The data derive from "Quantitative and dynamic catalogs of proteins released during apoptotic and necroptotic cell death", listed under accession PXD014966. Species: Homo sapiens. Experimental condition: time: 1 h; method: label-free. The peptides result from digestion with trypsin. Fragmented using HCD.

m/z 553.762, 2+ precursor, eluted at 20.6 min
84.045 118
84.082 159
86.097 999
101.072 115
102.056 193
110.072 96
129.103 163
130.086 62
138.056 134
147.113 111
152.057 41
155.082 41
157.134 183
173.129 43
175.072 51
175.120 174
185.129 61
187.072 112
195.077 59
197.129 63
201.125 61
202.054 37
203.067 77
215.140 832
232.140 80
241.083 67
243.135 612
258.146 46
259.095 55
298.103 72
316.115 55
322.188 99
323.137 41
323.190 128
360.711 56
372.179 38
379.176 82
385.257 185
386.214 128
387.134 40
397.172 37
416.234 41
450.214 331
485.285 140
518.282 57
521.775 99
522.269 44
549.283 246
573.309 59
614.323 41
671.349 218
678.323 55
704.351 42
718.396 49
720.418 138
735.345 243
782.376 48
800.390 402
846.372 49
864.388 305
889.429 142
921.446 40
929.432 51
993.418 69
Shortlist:
- LEEGEVAM[+15.9949]GR (secure, 99%)
Mods: oxidation on M8
Molecular formula: C44H75N13O18S
Share of listed intensity explained: 64%
Bonds covered: 8 of 9
Source protein: Protein RRP5 homolog (PDCD11, Q14690)
Position in protein: 1227-1236
Organism: Homo sapiens
Residues whose order the peaks leave open: L1-E2
Ion assignments: 84.045: imm E-H2O, 86.097: imm L/I, 102.056: imm E, 175.120: y1, 187.072: internal-EG, 215.140: a2, 232.140: y2, 243.135: b2, 298.103: internal-EEG-H2O, 316.115: internal-EEG, 372.179: b3, 379.176: y3, 386.214: y4-CH4SO, 450.214: y4, 485.285: y5-CH4SO, 549.283: y5, 614.323: y6-CH4SO, 671.349: y7-CH4SO, 678.323: y6, 735.345: y7, 800.390: y8-CH4SO, 846.372: y8-H2O, 864.388: y8, 929.432: y9-CH4SO